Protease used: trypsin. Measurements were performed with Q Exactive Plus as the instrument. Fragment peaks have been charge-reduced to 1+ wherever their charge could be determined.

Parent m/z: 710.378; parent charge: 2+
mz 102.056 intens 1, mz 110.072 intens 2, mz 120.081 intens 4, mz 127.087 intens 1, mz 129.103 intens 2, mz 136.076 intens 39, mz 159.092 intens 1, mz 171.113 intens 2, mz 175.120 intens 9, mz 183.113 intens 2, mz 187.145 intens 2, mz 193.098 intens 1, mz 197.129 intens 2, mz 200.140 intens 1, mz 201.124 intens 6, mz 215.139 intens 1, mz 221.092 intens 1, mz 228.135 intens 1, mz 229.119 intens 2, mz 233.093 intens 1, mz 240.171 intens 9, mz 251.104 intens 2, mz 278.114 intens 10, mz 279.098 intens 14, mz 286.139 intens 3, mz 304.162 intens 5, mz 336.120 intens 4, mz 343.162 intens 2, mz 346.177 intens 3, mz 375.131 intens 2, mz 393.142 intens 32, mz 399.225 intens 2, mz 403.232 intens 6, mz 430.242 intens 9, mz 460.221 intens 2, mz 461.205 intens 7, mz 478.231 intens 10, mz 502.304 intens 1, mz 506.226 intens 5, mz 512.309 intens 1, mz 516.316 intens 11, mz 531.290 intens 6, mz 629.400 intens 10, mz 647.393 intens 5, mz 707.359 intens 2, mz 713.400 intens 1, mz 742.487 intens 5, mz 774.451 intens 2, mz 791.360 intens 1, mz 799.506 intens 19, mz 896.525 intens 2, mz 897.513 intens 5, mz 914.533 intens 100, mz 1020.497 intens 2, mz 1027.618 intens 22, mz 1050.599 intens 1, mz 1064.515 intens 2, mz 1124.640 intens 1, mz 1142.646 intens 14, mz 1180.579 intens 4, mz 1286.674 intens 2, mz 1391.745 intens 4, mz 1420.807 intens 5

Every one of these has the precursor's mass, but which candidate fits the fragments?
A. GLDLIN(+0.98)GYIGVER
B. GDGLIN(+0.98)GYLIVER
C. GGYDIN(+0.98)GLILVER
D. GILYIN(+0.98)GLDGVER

Option C: GGYDIN(+0.98)GLILVER. Matched b and y ions by option: 7 for A, 7 for B, 14 for C and 4 for D.

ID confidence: 99%
Peak identities: y1 +R = 175.12; y2 +E = 304.16; y3 +V = 403.23; y4 +L = 516.32; y5 +I = 629.40; y6 +L = 742.49; y7 +G = 799.51; y8 +N(+0.98) = 914.53; y9 +I = 1027.62; y10 +D = 1142.65; b3 +GGY = 278.11; b4 +D = 393.14; b5 +I = 506.23; b8 +N(+0.98)GL = 791.36; y8-H2O = 896.53; y8-NH3 = 897.51; y10-H2O = 1124.64; b4-H2O = 375.13; a5 = 478.23; GL internal = 171.11; GY-CO internal = 193.10; DI-CO internal = 201.12; GY internal = 221.09; DI internal = 229.12; YD-CO internal = 251.10; YD internal = 279.10; IN(+0.98)G internal = 286.14; GYD internal = 336.12; IN(+0.98)GL internal = 399.23; imm E = 102.06; imm Y = 136.08